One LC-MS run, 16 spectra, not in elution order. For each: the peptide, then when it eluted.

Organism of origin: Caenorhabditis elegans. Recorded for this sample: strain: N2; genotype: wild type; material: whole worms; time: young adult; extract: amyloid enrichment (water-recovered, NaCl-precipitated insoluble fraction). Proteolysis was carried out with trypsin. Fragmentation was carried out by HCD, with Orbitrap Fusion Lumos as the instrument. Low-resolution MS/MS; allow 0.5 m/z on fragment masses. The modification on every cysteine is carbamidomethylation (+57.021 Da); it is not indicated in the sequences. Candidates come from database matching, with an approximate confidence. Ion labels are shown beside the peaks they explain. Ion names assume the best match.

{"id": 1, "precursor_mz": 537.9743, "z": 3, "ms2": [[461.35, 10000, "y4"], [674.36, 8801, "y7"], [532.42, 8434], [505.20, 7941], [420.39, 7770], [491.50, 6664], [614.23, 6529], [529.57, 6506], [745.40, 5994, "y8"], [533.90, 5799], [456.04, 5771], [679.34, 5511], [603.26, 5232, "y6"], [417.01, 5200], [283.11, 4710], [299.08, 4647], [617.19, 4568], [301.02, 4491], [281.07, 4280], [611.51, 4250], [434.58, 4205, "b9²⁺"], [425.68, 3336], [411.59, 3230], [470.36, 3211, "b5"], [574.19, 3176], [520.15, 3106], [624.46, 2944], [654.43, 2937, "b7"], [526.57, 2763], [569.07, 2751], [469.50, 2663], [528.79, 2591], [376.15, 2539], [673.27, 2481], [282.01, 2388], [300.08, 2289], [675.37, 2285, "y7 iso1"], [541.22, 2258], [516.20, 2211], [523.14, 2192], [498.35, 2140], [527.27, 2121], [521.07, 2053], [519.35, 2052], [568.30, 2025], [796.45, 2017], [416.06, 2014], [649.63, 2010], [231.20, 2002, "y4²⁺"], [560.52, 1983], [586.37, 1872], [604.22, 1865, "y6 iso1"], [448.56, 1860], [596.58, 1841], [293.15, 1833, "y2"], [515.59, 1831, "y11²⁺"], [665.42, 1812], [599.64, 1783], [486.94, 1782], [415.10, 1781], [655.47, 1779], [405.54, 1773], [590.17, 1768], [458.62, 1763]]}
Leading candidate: KAAKAIANVAAAAPAHH (99%)
Elution time: 12.6 minutes

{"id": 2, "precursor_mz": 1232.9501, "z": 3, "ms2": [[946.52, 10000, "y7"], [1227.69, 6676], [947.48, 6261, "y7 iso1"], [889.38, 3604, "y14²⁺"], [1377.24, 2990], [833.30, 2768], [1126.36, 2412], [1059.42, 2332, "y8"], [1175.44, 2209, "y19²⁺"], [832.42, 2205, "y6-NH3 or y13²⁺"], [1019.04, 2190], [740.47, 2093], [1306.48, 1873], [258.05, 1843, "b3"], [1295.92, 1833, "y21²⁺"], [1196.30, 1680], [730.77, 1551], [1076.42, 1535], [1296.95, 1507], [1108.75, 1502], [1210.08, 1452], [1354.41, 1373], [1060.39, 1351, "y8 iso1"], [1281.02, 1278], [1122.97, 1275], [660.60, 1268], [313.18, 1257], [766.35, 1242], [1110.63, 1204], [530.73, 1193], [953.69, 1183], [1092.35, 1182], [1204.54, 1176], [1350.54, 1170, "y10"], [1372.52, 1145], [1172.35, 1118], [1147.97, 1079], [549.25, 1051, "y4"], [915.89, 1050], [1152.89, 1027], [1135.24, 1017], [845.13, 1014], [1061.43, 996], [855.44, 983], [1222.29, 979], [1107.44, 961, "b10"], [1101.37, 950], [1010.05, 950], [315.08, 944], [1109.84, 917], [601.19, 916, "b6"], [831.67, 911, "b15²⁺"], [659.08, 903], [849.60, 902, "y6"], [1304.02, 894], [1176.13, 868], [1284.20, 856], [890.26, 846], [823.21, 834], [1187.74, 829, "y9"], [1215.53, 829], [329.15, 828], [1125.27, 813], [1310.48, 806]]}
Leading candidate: AGELTEEDFDKIVTIMQNPSQYKIPNWFLNR (99%)
Elution time: 54.5 minutes

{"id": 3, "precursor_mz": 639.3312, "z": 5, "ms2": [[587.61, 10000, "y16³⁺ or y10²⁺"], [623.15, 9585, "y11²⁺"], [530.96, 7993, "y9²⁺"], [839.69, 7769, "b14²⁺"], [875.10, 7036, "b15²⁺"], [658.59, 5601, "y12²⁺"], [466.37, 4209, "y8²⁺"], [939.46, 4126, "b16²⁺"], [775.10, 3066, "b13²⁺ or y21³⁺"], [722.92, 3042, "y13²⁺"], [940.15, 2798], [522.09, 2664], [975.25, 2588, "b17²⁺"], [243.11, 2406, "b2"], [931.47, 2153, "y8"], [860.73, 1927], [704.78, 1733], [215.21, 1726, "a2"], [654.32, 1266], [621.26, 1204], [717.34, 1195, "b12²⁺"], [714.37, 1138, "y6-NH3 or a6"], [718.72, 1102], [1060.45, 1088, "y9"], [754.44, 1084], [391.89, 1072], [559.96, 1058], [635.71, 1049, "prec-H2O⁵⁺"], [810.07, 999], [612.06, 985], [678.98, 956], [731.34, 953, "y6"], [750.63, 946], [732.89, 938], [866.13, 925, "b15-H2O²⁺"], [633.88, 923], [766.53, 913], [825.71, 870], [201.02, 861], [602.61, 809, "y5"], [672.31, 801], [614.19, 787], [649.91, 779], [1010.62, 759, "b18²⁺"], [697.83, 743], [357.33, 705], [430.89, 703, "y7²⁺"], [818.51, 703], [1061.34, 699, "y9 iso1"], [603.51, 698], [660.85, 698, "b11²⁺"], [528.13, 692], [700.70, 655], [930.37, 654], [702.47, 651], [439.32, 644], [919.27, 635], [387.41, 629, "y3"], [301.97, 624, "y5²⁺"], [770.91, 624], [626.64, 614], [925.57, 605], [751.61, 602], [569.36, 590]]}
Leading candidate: LEIEKEELQHALDEAEAALEAEESKVLR (99%)
Elution time: 49.8 minutes

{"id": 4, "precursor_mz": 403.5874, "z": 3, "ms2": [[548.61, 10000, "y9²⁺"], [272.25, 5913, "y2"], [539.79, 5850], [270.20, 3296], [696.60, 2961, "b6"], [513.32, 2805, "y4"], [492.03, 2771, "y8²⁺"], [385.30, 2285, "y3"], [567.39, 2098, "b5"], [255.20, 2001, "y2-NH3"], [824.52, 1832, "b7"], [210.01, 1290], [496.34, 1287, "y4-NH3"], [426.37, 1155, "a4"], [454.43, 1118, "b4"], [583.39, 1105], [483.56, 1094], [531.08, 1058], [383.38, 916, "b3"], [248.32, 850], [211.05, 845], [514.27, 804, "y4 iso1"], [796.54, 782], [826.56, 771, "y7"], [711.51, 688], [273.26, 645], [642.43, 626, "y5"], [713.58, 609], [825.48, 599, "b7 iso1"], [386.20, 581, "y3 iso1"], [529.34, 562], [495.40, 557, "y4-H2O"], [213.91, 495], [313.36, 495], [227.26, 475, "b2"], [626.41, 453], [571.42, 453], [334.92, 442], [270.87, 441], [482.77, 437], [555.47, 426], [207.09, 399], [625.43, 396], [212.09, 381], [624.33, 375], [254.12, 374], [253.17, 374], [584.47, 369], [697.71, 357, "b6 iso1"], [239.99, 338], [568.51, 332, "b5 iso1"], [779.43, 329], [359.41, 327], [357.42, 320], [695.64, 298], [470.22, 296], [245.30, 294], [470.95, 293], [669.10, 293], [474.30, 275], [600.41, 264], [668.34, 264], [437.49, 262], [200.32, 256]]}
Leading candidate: ILRALEQIPR (99%)
Elution time: 22.7 minutes

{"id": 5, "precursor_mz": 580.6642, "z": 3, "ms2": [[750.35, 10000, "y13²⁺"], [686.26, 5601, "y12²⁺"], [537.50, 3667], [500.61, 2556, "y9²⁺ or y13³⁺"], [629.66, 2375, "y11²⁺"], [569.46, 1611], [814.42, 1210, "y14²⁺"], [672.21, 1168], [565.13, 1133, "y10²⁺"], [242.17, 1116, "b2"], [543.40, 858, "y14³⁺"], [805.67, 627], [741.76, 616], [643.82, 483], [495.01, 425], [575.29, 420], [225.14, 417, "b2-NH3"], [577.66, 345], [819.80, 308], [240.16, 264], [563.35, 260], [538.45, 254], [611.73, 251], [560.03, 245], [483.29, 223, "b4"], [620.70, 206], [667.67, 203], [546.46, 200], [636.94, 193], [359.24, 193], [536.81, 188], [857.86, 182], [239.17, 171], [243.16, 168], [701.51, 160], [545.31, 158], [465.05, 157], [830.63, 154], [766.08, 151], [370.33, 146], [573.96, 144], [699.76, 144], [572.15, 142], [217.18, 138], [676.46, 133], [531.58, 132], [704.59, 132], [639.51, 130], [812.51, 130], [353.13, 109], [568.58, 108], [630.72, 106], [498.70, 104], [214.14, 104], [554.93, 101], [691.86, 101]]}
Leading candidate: IQKLEEAVQRGEIAR (99%)
Elution time: 17.7 minutes

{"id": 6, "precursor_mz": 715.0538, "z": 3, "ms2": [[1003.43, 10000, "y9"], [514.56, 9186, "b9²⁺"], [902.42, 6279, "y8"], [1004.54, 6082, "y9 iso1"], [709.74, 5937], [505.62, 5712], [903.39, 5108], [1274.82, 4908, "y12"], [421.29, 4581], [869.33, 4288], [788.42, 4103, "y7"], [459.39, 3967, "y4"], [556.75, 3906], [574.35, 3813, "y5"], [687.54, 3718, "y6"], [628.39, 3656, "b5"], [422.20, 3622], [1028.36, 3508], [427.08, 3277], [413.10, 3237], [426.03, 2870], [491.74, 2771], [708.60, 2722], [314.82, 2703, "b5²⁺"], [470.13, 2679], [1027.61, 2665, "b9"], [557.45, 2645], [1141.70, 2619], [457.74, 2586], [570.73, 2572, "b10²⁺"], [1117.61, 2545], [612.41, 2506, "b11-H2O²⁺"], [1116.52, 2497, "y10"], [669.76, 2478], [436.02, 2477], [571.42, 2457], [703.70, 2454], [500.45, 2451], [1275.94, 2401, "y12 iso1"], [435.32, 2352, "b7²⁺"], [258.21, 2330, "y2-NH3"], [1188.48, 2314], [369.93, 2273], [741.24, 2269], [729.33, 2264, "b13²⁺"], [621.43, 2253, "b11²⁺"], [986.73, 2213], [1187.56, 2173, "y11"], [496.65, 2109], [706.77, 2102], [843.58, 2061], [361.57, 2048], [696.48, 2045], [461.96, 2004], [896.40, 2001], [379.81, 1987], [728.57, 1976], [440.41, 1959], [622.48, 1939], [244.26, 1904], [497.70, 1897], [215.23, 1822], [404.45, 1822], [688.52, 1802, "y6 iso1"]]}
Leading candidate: RKNNDQISALTNTLDALQK (99%)
Elution time: 26.5 minutes

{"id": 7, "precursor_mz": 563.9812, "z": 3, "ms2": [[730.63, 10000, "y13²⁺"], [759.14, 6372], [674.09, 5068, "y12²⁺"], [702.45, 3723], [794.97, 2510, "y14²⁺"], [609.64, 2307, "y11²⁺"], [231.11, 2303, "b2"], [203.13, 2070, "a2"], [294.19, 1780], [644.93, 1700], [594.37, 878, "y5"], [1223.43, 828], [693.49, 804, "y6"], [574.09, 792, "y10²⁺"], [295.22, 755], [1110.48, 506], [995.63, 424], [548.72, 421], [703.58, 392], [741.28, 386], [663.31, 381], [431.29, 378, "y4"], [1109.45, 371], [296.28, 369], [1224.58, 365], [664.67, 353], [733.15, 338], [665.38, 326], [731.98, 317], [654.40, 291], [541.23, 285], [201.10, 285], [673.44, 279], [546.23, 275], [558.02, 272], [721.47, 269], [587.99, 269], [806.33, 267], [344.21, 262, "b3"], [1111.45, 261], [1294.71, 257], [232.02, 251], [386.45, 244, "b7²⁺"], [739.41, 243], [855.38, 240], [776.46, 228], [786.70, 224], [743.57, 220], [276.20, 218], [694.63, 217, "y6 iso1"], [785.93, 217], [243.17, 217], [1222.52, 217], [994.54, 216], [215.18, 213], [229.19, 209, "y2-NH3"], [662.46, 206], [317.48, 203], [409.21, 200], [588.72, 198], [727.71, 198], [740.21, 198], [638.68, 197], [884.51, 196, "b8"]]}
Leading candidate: TEIEAARLLVYNAAR (99%)
Elution time: 28.1 minutes

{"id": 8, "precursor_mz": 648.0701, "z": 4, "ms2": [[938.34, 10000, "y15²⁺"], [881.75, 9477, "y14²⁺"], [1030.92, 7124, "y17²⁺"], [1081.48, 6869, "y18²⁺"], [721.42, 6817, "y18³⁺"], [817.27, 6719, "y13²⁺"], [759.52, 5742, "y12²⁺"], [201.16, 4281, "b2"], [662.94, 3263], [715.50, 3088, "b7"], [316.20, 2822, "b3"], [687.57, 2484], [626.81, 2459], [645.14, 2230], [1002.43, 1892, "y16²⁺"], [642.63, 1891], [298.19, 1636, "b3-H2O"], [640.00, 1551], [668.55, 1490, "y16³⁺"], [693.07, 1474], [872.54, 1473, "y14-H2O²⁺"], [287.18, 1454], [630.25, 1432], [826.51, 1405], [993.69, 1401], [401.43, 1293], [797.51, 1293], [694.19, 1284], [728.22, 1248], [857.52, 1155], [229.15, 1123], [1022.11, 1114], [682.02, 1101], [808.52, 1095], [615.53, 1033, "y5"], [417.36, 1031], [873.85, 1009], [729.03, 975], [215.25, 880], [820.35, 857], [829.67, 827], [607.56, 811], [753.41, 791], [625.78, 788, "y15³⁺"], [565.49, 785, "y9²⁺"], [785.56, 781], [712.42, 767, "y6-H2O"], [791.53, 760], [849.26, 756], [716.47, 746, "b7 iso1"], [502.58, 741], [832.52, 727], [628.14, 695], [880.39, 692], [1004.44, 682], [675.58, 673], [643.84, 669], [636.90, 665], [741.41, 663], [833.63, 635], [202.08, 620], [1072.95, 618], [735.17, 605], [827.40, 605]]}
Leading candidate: LSDITGQLEDMQERNEDLARQK (99%)
Elution time: 25.3 minutes

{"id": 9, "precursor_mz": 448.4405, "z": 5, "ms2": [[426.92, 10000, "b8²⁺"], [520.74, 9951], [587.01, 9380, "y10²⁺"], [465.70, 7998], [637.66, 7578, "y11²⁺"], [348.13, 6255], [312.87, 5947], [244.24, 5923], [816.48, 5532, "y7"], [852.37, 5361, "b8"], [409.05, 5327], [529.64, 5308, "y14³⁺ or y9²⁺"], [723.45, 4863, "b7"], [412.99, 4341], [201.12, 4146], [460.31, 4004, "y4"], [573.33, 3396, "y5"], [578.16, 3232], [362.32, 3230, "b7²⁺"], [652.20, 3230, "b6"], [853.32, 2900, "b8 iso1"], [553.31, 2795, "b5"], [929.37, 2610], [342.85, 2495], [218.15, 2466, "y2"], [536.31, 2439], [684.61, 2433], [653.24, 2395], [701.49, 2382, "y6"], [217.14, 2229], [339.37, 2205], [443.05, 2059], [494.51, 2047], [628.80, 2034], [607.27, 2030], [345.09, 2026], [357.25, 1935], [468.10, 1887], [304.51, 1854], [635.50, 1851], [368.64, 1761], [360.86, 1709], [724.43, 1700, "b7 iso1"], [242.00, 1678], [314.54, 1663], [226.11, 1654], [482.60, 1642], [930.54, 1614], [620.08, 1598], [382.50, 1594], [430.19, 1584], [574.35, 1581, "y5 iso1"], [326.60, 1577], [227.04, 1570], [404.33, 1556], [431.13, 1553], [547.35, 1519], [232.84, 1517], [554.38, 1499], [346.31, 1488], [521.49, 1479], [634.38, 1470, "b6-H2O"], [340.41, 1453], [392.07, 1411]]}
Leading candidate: KHTDAVAELTDQLDQLNKAK (99%)
Elution time: 25.5 minutes

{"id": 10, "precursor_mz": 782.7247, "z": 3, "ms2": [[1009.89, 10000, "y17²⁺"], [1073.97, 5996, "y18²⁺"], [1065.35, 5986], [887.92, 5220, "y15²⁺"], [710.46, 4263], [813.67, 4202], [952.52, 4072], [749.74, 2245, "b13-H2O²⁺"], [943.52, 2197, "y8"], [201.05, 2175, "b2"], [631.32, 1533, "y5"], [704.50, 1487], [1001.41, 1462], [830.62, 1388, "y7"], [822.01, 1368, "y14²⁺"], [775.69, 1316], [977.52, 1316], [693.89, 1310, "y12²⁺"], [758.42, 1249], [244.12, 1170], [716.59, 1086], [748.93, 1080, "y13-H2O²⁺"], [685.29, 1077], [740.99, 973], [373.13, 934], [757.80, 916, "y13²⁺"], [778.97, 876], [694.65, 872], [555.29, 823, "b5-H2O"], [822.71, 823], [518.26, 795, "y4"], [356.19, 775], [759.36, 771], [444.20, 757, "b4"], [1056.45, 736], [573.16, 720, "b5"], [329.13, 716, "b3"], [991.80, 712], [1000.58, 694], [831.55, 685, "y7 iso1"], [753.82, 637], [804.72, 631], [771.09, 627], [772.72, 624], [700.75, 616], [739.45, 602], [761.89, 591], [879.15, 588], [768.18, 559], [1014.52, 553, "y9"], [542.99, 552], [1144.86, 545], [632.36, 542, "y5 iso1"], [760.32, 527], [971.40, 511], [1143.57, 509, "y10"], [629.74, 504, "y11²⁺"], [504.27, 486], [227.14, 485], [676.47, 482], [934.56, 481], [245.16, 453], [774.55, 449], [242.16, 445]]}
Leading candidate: SLQDEMQQQDEAIAKLNKEK (99%)
Elution time: 23.8 minutes

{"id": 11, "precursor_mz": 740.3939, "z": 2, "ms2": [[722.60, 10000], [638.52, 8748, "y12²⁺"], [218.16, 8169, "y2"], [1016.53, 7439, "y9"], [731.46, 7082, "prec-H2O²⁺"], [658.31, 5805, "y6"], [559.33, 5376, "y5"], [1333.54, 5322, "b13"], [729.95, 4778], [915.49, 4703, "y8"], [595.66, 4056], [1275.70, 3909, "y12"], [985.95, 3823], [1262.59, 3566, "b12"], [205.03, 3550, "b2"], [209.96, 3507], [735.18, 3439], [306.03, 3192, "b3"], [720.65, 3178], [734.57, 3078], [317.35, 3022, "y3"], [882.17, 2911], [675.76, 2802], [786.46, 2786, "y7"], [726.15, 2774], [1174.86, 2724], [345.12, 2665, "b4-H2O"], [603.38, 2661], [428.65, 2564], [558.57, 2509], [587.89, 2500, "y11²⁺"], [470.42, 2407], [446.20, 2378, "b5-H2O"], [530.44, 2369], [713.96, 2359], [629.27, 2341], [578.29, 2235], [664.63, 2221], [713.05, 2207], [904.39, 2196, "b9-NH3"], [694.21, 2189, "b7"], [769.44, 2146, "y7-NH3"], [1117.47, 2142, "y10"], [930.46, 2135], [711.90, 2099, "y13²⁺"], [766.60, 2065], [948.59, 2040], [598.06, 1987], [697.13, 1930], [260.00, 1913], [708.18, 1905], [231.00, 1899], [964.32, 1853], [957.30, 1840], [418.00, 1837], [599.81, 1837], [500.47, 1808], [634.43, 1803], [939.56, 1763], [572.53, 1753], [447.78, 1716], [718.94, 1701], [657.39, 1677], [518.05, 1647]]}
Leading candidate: GFTGTTEQVNKVAK (99%)
Elution time: 15.9 minutes

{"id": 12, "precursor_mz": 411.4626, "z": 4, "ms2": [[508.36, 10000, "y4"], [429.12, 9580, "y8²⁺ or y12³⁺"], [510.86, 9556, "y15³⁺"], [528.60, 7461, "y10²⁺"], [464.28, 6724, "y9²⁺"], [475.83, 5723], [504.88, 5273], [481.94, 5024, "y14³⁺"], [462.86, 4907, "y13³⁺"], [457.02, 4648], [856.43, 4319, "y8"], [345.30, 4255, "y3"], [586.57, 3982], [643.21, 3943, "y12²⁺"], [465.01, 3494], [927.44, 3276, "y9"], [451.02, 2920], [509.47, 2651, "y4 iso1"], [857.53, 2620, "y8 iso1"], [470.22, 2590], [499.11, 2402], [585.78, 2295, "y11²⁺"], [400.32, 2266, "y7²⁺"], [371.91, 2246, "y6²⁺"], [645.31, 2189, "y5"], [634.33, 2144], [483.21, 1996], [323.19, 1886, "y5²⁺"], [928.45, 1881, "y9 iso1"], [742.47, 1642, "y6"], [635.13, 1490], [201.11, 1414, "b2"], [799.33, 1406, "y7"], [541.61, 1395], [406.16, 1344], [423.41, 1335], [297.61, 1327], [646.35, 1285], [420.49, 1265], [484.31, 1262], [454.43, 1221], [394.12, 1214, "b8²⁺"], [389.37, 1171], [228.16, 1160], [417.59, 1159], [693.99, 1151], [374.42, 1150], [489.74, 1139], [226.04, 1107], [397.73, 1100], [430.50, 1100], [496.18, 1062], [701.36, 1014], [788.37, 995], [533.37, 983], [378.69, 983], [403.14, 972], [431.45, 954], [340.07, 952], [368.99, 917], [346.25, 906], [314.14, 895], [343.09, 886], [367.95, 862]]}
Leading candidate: LSGTNDKAGGPHYGLR (99%)
Elution time: 14.2 minutes

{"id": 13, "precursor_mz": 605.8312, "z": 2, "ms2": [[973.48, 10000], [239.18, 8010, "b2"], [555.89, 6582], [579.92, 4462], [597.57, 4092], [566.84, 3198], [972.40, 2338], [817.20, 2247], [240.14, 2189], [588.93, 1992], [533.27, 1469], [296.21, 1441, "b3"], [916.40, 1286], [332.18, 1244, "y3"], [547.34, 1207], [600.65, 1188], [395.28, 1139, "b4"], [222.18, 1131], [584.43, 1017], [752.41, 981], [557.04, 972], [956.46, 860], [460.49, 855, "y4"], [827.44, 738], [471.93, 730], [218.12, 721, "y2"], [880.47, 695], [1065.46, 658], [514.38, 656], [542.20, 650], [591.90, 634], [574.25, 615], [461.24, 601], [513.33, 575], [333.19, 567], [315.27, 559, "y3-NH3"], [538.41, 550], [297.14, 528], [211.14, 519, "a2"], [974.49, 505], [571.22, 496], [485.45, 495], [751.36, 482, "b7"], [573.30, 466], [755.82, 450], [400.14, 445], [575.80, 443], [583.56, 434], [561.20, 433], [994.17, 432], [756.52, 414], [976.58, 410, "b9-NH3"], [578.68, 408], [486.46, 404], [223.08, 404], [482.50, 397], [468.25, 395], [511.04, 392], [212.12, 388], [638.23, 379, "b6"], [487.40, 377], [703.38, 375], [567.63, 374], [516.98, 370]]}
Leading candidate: THGVNELKNAK (99%)
Elution time: 11.3 minutes

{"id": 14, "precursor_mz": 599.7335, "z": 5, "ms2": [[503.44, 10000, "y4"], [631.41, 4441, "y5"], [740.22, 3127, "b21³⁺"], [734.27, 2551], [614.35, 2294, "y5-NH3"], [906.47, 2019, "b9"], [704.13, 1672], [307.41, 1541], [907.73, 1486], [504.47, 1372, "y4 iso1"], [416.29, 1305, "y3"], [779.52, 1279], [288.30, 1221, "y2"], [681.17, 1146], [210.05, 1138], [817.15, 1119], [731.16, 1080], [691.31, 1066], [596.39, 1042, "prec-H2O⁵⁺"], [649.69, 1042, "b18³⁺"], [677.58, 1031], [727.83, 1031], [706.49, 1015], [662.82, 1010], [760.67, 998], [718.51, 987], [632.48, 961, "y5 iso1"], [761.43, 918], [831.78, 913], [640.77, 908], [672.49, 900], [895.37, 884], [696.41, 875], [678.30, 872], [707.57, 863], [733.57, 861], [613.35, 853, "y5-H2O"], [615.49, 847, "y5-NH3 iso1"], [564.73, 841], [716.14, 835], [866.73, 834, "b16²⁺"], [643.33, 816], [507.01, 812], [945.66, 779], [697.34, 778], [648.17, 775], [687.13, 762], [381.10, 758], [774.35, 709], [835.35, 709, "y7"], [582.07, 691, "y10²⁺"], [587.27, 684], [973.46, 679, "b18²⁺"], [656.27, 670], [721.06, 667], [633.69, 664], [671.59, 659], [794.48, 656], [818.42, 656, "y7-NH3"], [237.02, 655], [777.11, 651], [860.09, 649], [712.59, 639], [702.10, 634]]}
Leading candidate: AGVLAHLEDIRDEKLATILTGFQSQIR (99%)
Elution time: 41.4 minutes

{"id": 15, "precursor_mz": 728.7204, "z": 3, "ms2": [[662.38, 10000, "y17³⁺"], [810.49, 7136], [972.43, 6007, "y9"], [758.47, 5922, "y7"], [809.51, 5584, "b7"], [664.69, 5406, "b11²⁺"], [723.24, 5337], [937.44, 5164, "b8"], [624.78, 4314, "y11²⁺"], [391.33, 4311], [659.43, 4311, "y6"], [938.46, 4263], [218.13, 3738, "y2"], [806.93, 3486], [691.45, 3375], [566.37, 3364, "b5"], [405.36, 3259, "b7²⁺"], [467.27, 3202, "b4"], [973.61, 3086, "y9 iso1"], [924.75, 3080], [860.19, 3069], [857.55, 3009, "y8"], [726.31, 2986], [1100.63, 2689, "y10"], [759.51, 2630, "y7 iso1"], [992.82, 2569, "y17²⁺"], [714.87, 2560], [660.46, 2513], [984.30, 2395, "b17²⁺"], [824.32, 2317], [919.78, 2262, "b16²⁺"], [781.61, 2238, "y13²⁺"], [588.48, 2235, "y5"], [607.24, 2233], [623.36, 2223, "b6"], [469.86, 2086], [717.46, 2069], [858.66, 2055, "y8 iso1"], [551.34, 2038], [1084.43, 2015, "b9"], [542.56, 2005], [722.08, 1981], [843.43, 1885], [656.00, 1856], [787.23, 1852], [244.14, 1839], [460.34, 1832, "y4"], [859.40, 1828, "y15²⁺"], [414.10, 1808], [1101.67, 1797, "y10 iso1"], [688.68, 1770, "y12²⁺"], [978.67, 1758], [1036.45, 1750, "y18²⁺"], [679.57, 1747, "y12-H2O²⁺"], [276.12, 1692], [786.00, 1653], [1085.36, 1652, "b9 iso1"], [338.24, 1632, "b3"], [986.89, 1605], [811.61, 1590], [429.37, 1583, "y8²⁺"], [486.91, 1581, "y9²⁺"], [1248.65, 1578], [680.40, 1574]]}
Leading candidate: LSHEVGWQFQDVVAKLEAK (99%)
Elution time: 32.6 minutes

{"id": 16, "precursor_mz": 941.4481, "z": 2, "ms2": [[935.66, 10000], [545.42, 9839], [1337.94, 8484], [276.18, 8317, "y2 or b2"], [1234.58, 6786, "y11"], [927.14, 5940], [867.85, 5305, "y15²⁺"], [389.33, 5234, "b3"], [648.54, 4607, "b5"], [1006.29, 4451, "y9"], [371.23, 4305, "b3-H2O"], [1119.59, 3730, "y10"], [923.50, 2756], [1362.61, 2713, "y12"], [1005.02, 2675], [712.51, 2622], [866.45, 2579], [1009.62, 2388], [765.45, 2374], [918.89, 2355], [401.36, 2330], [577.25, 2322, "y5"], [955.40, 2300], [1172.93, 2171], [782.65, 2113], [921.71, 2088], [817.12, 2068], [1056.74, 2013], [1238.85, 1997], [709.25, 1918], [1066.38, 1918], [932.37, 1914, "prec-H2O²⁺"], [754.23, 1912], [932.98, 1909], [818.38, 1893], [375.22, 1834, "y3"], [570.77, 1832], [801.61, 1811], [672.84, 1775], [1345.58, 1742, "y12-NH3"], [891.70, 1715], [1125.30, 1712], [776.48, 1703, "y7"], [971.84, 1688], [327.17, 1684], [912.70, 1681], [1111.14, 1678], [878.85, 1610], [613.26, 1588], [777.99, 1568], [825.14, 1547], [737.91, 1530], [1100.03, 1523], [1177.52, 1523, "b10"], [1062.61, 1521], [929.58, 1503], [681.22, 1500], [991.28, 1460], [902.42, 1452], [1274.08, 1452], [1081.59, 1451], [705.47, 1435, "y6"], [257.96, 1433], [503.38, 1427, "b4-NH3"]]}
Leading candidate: FKLMQDLDDAQSDVEK (99%)
Elution time: 26.7 minutes